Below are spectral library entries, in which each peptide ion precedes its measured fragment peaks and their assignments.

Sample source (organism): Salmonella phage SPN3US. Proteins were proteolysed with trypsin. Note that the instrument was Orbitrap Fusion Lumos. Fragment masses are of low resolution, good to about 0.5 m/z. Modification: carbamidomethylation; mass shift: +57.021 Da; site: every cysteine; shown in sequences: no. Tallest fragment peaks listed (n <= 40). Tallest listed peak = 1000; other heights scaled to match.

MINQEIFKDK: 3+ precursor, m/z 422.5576
mz[104.12] = 402 Imm-M
mz[120.27] = 253
mz[129.17] = 626
mz[130.17] = 227
mz[132.20] = 209
mz[147.21] = 218 y1
mz[155.20] = 214
mz[159.11] = 223
mz[172.15] = 475
mz[175.20] = 389
mz[183.21] = 389
mz[200.24] = 173
mz[201.19] = 240
mz[217.20] = 1000 a2
mz[222.82] = 560
mz[226.17] = 253
mz[229.16] = 161
mz[240.24] = 326
mz[243.17] = 285
mz[255.22] = 241
mz[262.16] = 341 y2
mz[272.18] = 294
mz[276.20] = 202
mz[306.20] = 208
mz[308.71] = 387 b5²⁺
mz[323.20] = 298
mz[346.22] = 221
mz[372.21] = 258 y3-H2O
mz[373.21] = 219
mz[377.26] = 158
mz[390.23] = 242 y3
mz[445.46] = 221
mz[459.25] = 159 a4
mz[537.26] = 531 y4
mz[545.26] = 464
mz[599.27] = 203
mz[650.33] = 256 y5
mz[658.33] = 208
mz[728.32] = 182
mz[779.37] = 249 y6
Est. probability: 0.99

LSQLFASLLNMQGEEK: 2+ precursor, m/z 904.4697
mz[101.06] = 180
mz[129.06] = 207 y1-H2O
mz[147.09] = 77 y1
mz[201.20] = 88 b2
mz[216.08] = 173
mz[229.15] = 130
mz[235.19] = 103
mz[242.20] = 91
mz[244.16] = 118
mz[247.11] = 1000
mz[261.22] = 76
mz[311.12] = 256 b3-H2O
mz[312.13] = 97
mz[329.13] = 268 b3
mz[348.17] = 81
mz[357.15] = 91
mz[372.15] = 89
mz[442.27] = 105 b4
mz[443.18] = 90
mz[462.11] = 145 y4
mz[549.27] = 78
mz[573.19] = 104 y5-NH3
mz[590.28] = 132 y5
mz[662.22] = 133
mz[679.35] = 78
mz[721.23] = 80 y6
mz[816.38] = 77
mz[835.27] = 132 y7
mz[836.28] = 95
mz[851.34] = 80
mz[880.43] = 118
mz[917.12] = 161
mz[948.34] = 90 y8
mz[949.31] = 95
mz[993.44] = 77
mz[1148.52] = 84 y10
mz[1149.49] = 122
mz[1165.45] = 195
mz[1220.56] = 137
mz[1367.49] = 79
Est. probability: 0.99

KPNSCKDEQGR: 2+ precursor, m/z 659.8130
mz[129.08] = 167
mz[165.01] = 49
mz[175.11] = 150 y1
mz[208.03] = 73 b2-H2O
mz[209.14] = 54
mz[212.14] = 116
mz[225.13] = 95
mz[226.21] = 132 b2
mz[232.21] = 72 y2
mz[299.12] = 46
mz[322.18] = 84 b3-H2O
mz[323.14] = 79
mz[340.11] = 74 b3
mz[360.23] = 171 y3
mz[431.29] = 96
mz[432.23] = 83
mz[489.18] = 365 y4
mz[490.26] = 80 y4 13C
mz[538.62] = 93
mz[547.26] = 169 y9²⁺
mz[586.64] = 64
mz[587.25] = 146 b5
mz[595.85] = 1000 y10²⁺
mz[604.26] = 210 y5
mz[605.32] = 62 y5 13C
mz[614.52] = 53
mz[642.37] = 296
mz[643.23] = 65
mz[650.97] = 561 prec-H2O²⁺
mz[651.80] = 72
mz[732.33] = 170 y6
mz[830.38] = 85 b7
mz[892.44] = 171 y7
mz[959.46] = 59 b8
mz[961.46] = 48 y8-H2O
mz[979.43] = 250 y8
mz[980.29] = 56 y8 13C
mz[1076.41] = 116 y9-NH3
mz[1093.37] = 268 y9
mz[1190.39] = 287 y10
Est. probability: 0.99

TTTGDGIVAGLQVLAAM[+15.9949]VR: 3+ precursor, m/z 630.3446
mz[120.14] = 332
mz[129.09] = 198
mz[136.04] = 318
mz[171.08] = 248
mz[175.23] = 327 y1 or a2
mz[185.14] = 376 b2-H2O
mz[200.21] = 209
mz[203.18] = 212 b2
mz[242.19] = 214
mz[299.18] = 224
mz[307.15] = 277
mz[317.28] = 193
mz[338.97] = 194 y6²⁺
mz[370.20] = 204
mz[371.17] = 210
mz[385.25] = 327
mz[402.24] = 215
mz[420.20] = 308
mz[421.14] = 203
mz[428.26] = 278 b10-H2O²⁺
mz[437.12] = 259 b10²⁺
mz[443.35] = 203
mz[456.27] = 251
mz[484.22] = 344
mz[492.25] = 398 y4
mz[493.46] = 211
mz[499.24] = 573
mz[517.23] = 293
mz[531.27] = 202
mz[563.28] = 910 y5
mz[566.24] = 204
mz[585.25] = 208
mz[595.15] = 188
mz[602.43] = 246
mz[612.33] = 962
mz[613.23] = 326
mz[676.40] = 1000 y6
mz[775.40] = 477 y7
mz[873.36] = 304 b10
mz[903.60] = 272 y8
Est. probability: 0.99

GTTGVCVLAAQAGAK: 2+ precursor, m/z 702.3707
mz[120.20] = 281
mz[129.11] = 480
mz[130.12] = 297
mz[147.04] = 537 y1
mz[175.13] = 395
mz[185.20] = 260
mz[187.12] = 341
mz[215.21] = 482
mz[217.14] = 769
mz[218.13] = 342 y2
mz[226.10] = 268
mz[232.16] = 368 a3
mz[243.13] = 279
mz[245.17] = 283
mz[260.25] = 567
mz[299.10] = 293 b4-H2O
mz[317.19] = 262 b4
mz[342.18] = 265
mz[344.15] = 700
mz[346.13] = 273 y4
mz[355.12] = 781
mz[361.10] = 516
mz[372.12] = 351
mz[386.20] = 459
mz[409.15] = 296
mz[415.17] = 262 y9²⁺
mz[425.24] = 291
mz[426.11] = 867
mz[442.18] = 268
mz[443.18] = 1000
mz[457.17] = 628
mz[502.21] = 369
mz[517.19] = 322
mz[545.24] = 323 y6
mz[556.22] = 309
mz[616.26] = 346 y7
mz[684.31] = 478
mz[685.25] = 452
mz[729.35] = 424 y8
mz[988.40] = 444 y10
Est. probability: 0.99

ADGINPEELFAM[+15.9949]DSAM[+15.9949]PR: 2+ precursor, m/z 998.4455
mz[141.06] = 300
mz[143.07] = 662
mz[171.18] = 244
mz[187.09] = 317 b2
mz[199.09] = 308
mz[212.17] = 253
mz[227.13] = 627
mz[244.11] = 995 b3
mz[255.10] = 263 y2-NH3
mz[272.11] = 672 y2
mz[311.17] = 923
mz[329.19] = 720
mz[341.13] = 342
mz[356.06] = 1000
mz[357.09] = 564
mz[358.16] = 295
mz[426.18] = 305
mz[453.13] = 257 b5-H2O
mz[469.16] = 420
mz[470.17] = 441
mz[471.15] = 318
mz[513.24] = 628
mz[577.31] = 526 y5
mz[692.18] = 255 y6
mz[775.29] = 285
mz[782.25] = 345
mz[846.27] = 588
mz[847.32] = 440
mz[910.28] = 384 y8
mz[929.37] = 499
mz[930.35] = 452
mz[993.34] = 604
mz[994.34] = 546
mz[1043.50] = 250
mz[1057.33] = 297 y9
mz[1058.32] = 254 y9 13C
mz[1106.40] = 278
mz[1107.37] = 300
mz[1171.42] = 254
mz[1398.49] = 434
Est. probability: 0.99